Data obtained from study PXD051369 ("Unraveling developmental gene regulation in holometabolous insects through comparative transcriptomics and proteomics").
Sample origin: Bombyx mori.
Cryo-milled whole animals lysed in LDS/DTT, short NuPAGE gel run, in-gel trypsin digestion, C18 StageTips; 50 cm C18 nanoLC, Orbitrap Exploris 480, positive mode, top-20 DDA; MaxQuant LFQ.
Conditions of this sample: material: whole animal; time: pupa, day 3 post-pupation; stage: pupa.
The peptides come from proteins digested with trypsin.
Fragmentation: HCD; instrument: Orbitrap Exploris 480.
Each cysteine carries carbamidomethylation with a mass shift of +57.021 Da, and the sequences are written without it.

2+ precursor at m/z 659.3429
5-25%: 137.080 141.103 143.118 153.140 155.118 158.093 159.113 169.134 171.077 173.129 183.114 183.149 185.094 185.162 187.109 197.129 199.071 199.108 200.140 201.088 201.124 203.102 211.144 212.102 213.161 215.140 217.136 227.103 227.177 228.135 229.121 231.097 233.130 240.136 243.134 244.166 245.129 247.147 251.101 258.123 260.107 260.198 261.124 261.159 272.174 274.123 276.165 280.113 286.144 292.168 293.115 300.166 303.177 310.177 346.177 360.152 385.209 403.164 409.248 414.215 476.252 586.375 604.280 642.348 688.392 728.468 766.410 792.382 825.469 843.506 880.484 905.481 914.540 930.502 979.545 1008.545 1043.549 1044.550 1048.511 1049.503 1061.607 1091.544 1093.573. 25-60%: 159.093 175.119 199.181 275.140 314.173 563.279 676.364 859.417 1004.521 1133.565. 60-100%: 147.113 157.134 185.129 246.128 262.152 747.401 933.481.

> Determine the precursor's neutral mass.
Subtract 1.00728 from the m/z and multiply the result by 2: 1316.671 Da.

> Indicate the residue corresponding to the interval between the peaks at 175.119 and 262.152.
The gap comes to 87.033. The residue that fits is serine (S), residue mass 87.032.

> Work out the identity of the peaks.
{"175.12": "y1 +R", "262.15": "y2 +S", "476.25": "y4 +VD", "563.28": "y5 +S", "676.36": "y6 +L", "747.40": "y7 +A", "933.48": "y8 +W", "1004.52": "y9 +A", "1133.57": "y10 +E", "185.13": "b2 +AL", "314.17": "b3 +E", "385.21": "b4 +A", "158.09": "y1-NH3", "360.15": "y3-NH3", "157.13": "a2", "159.09": "imm(W)"}

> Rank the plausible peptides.
ALEAWALSVDSR
Confidence: 99%

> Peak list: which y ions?
y1, y2, y4, y5, y6, y7, y8, y9 and y10.